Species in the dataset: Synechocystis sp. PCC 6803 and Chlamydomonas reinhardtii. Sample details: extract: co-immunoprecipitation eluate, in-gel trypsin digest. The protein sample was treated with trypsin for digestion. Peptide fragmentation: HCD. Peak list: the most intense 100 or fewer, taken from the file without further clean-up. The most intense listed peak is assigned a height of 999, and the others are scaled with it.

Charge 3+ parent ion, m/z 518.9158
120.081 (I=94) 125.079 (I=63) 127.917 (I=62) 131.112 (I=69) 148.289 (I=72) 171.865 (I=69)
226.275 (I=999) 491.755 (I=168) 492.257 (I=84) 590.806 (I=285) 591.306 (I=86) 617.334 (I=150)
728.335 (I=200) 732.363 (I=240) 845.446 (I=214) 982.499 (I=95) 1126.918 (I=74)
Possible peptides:
  VC[+57.0215]DPTHLDSQLNR [secure, 99%]
Precursor mass error: -0.0 ppm; Share of listed intensity explained: 50%; Bonds covered: 6 of 12; Protein: POPLD domain-containing protein (CHLRE_04g214690v5, A0A2K3DTS7); Location: 302-314; Organism: Chlamydomonas reinhardtii
What each peak is:
ion	m/z
y8++	491.755
y8++ M+1	492.257
y10++	590.806
y10++ M+1	591.306
y5	617.334
y12++	728.335
y6	732.363
y7	845.446
y8	982.499